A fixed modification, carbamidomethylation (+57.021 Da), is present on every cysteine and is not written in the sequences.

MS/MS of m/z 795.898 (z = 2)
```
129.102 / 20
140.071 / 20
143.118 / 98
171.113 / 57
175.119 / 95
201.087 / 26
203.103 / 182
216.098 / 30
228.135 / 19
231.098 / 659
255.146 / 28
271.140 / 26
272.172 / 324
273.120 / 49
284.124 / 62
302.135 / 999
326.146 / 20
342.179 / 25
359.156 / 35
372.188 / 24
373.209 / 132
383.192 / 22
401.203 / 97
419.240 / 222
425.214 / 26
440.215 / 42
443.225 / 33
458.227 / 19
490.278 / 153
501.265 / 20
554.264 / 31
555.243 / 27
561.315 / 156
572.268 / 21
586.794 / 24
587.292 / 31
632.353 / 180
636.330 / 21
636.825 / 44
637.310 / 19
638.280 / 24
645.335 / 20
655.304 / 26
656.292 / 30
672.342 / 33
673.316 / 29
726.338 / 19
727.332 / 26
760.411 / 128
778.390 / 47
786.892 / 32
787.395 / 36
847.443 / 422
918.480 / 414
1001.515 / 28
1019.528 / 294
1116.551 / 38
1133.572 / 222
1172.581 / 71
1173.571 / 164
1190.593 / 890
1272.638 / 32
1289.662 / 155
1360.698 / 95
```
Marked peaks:
  175.119 y_1
  272.172 y_2
  419.240 y_3
  490.278 y_4
  561.315 y_5
  632.353 y_6
  760.411 y_7
  847.443 y_8
  918.480 y_9
  1019.528 y_10
  1133.572 y_11
  1190.593 y_12
  1289.662 y_13
  645.335 y_13++
  1360.698 y_14
  231.098 b_2
  302.135 b_3
  401.203 b_4
  458.227 b_5
  572.268 b_6
  673.316 b_7
  255.146 y_2-NH3
  1001.515 y_10-H2O
  501.265 y_10-H2O++
  1116.551 y_11-NH3
  1173.571 y_12-NH3
  586.794 y_12-H2O++
  587.292 y_12-NH3++
  1272.638 y_13-NH3
  636.330 y_13-H2O++
  636.825 y_13-NH3++
  672.342 y_14-NH3++
  284.124 b_3-H2O
  383.192 b_4-H2O
  440.215 b_5-H2O
  554.264 b_6-H2O
  555.243 b_6-NH3
  655.304 b_7-H2O
  656.292 b_7-NH3
  726.338 b_8-H2O
  727.332 b_8-NH3
  203.103 a_2
  373.209 a_4
  786.892 precursor-H2O++
  143.118 internal AV-CO
  171.113 internal AV
  201.087 internal EA
  216.098 internal NT
  228.135 internal AVG
  271.140 internal VGN
  273.120 internal GNT
  342.179 internal AVGN
  372.188 internal VGNT
  787.395 precursor-H2O++ iso1
Candidate sequences:
- TEAVGNTASQAAAFPR, 99%
PTMs: none | Chemical formula: C67H107N21O24 | Calculated mass: 1589.7798 Da | Backbone bonds with an ion: 14 of 15 | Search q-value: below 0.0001 | Protein: Cytidylate kinase (cmk, Q7N6D4) | Protein positions: 93-108 | Observed mass: 1589.781 Da

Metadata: Source species: Photorhabdus laumondii. Enzyme used for proteolysis: trypsin. The spectra were recorded on Q Exactive.